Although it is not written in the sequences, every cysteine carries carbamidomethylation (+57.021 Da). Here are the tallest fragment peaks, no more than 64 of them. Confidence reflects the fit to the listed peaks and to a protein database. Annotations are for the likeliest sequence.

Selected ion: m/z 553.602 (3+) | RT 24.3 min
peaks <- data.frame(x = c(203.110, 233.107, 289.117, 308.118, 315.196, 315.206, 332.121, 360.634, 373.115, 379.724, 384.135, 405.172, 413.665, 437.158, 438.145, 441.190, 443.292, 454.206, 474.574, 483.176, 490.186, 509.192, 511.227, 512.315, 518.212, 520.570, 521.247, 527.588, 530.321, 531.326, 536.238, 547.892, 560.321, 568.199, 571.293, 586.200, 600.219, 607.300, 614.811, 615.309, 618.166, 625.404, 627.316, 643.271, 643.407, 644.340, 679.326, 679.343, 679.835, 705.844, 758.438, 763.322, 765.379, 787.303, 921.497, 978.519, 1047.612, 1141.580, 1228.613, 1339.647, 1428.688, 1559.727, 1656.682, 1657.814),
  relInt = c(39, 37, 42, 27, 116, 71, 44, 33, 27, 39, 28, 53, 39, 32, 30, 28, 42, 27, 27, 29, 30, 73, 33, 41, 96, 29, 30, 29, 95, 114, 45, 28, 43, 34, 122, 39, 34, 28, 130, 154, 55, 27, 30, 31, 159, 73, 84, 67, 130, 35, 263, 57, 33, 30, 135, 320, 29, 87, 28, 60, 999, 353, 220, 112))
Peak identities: 315.21 (y3) | 379.72 (y7²⁺) | 443.29 (y4) | 512.32 (y5-H2O) | 530.32 (y5) | 571.29 (y10²⁺) | 614.81 (y11²⁺) | 615.31 (y11²⁺ iso1) | 625.40 (y6-H2O) | 643.41 (y6) | 679.33 (y12²⁺) | 705.84 (y13-H2O²⁺) | 758.44 (y7) | 921.50 (y8) | 978.52 (y9) | 1141.58 (y10) | 1228.61 (y11) | 1339.65 (y12-H2O) | 1428.69 (y13) | 1559.73 (y14)
Proposed sequence: VMAESYGYDISKPAK [high, 99%]
Calculated mass: 1657.8022 Da; Matched intensity: 60%; Bond coverage: 12 of 14; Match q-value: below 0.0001; Order not fixed by the main ion series: P13-K15

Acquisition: Proteins were subjected to digestion with trypsin.